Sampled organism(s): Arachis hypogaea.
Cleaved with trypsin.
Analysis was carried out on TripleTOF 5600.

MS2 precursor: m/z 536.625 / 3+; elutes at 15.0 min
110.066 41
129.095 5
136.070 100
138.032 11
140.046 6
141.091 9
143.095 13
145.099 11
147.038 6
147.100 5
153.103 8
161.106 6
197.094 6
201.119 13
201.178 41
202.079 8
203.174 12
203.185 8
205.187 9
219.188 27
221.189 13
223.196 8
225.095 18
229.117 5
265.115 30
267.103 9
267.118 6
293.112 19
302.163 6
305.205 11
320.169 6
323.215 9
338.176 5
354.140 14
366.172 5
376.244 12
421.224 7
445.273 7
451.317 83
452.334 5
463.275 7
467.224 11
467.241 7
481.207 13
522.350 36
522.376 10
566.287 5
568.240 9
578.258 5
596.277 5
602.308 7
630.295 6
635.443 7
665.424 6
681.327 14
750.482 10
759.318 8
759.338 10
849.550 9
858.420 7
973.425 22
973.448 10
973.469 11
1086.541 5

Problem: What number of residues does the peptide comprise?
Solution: The peptide has 11 residues.

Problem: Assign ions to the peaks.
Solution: 265.12 [a2+], 293.11 [b2+], 354.14 [int. SHE], 451.32 [y1+], 467.22 [int. ELSH], 481.21 [int. HEVD], 522.35 [y2+], 630.30 [b5+], 635.44 [y3+], 759.34 [b6+], 849.55 [y5+], 973.43 [b8+]

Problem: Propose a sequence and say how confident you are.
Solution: YELSHEVDLAK[+304.2054]
Est. probability: 99%